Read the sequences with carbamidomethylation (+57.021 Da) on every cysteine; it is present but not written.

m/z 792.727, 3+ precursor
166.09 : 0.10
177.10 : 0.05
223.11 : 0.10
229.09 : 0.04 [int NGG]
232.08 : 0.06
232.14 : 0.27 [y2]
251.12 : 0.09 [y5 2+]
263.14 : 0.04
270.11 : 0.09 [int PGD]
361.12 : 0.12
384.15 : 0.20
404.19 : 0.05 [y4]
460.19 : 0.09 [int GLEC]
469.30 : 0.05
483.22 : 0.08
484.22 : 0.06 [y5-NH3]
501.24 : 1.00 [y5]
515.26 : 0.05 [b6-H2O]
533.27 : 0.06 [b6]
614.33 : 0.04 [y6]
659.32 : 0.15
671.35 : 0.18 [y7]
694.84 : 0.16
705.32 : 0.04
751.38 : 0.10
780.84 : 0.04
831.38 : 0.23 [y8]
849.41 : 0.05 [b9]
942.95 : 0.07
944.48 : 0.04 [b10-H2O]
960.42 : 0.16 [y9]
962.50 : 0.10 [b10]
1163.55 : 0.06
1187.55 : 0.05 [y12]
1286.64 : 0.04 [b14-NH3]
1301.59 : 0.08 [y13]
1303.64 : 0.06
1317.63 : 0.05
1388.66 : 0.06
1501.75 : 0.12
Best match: TGGFGLTTNIINGGLECGIPGDGR
Certainty: secure
Modifications: only the fixed ones
Calculated monoisotopic mass: 2375.1540 Da
Intensity explained: 62%
Bonds covered: 12 of 23
Observed mass: 2375.159 Da
Order not shown by the fragments: T1-L6, T7-N9, G13-L15, G21-D22, G23-R24

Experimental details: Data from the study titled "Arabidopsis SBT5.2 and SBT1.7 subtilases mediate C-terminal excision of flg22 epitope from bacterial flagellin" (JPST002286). Experimental condition: organism: Arabidopsis thaliana; strain: Columbia; material: leaf apoplastic fluid; genotype: wild type; extract: Lys-C/trypsin digest. Peptides were produced with trypsin as the protease. MS/MS on Q Exactive, fragmentation by HCD.